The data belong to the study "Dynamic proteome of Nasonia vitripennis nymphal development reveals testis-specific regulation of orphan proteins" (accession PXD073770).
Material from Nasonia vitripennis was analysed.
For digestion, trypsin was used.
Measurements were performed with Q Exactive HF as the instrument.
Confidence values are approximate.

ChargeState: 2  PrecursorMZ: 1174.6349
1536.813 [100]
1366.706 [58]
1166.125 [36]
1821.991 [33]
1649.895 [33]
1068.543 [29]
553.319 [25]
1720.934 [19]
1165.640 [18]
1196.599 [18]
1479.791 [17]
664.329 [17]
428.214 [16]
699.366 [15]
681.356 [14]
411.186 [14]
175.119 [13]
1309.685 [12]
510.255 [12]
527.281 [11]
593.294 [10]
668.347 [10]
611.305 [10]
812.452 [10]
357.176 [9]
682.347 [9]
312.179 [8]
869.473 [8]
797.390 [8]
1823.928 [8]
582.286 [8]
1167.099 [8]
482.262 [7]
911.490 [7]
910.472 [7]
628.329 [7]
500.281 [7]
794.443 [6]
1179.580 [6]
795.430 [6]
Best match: QLDAVTAIGLGLQGTLEDQLHR (confident, 99%)
Formula: C101H170N30O34 | Calculated mass: 2347.2496 Da | Mass error: +2.4 ppm | Intensity explained: 86% | Backbone bonds with an ion: 17 of 21 | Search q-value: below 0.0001 | Residues the ladder does not order: Q1-D3, G14-T15, Q19-L20
Peak labels: 175.119 is y1, 312.179 is y2, 553.319 is y4, 668.347 is y5, 797.390 is y6, 910.472 is y7, 1068.543 is y9, 1196.599 is y10, 1309.685 is y11, 1366.706 is y12, 1479.791 is y13, 1536.813 is y14, 1649.895 is y15, 1720.934 is y16, 1821.991 is y17, 911.490 is y17++, 357.176 is b3, 428.214 is b4, 527.281 is b5, 628.329 is b6, 699.366 is b7, 812.452 is b8, 869.473 is b9, 1179.580 is y10-NH3, 411.186 is b4-NH3, 510.255 is b5-NH3, 611.305 is b6-NH3, 681.356 is b7-H2O, 794.443 is b8-H2O, 795.430 is b8-NH3, 1166.125 is parent-NH3++